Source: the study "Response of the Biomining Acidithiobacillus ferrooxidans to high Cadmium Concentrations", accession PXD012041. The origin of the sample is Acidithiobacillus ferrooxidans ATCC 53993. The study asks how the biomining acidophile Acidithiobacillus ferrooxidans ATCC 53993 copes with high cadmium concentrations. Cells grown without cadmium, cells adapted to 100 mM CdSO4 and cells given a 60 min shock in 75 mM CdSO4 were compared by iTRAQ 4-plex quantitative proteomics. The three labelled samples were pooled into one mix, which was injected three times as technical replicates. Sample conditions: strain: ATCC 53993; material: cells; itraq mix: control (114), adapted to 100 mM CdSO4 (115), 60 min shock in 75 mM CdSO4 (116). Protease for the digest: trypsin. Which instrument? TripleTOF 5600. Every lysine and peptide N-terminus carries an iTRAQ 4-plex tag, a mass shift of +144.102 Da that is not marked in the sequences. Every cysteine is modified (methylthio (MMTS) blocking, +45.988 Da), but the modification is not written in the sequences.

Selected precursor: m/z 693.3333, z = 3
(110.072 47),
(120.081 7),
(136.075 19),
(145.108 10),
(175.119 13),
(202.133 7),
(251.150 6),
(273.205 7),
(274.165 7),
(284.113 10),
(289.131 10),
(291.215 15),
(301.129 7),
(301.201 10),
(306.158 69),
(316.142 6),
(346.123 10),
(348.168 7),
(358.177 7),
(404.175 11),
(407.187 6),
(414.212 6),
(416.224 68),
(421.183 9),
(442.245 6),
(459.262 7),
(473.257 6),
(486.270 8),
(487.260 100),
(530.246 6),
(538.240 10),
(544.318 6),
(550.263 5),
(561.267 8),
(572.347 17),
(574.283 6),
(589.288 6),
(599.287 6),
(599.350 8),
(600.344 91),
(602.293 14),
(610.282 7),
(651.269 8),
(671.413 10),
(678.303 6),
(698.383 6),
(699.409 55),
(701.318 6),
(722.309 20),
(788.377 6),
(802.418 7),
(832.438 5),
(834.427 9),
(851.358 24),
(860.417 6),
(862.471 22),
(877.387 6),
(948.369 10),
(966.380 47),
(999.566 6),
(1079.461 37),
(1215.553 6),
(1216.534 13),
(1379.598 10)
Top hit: GVDALVYHIDEATEDMR
Confidence in the match: 99%
PTMs: only the fixed ones
Calculated mass: 2076.9908 Da
Protein match: Ribulose bisphosphate carboxylase (DN052_15030, A0A2W1KBX3)
Measured neutral mass: 2076.978 Da
Fragment annotation:
(110.072 47) imm(H),
(120.081 7) ?,
(136.075 19) imm(Y),
(145.108 10) whole tag,
(175.119 13) y1,
(202.133 7) b1,
(251.150 6) internal HI,
(273.205 7) a2,
(274.165 7) ?,
(284.113 10) ?,
(289.131 10) y2-NH3,
(291.215 15) ?,
(301.129 7) internal YH,
(301.201 10) b2,
(306.158 69) y2,
(316.142 6) ?,
(346.123 10) internal TED,
(348.168 7) ?,
(358.177 7) ?,
(404.175 11) ?,
(407.187 6) ?,
(414.212 6) internal YHI,
(416.224 68) b3,
(421.183 9) y3,
(442.245 6) ?,
(459.262 7) a4,
(473.257 6) ?,
(486.270 8) ?,
(487.260 100) b4,
(530.246 6) ?,
(538.240 10) ?,
(544.318 6) ?,
(550.263 5) ?,
(561.267 8) ?,
(572.347 17) a5,
(574.283 6) ?,
(589.288 6) ?,
(599.287 6) ?,
(599.350 8) ?,
(600.344 91) b5,
(602.293 14) ?,
(610.282 7) ?,
(651.269 8) y5,
(671.413 10) a6,
(678.303 6) ?,
(698.383 6) ?,
(699.409 55) b6,
(701.318 6) ?,
(722.309 20) y6,
(788.377 6) ?,
(802.418 7) ?,
(832.438 5) ?,
(834.427 9) ?,
(851.358 24) y7,
(860.417 6) ?,
(862.471 22) b7,
(877.387 6) ?,
(948.369 10) y8-H2O,
(966.380 47) y8,
(999.566 6) ?,
(1079.461 37) y9,
(1215.553 6) ?,
(1216.534 13) y10,
(1379.598 10) y11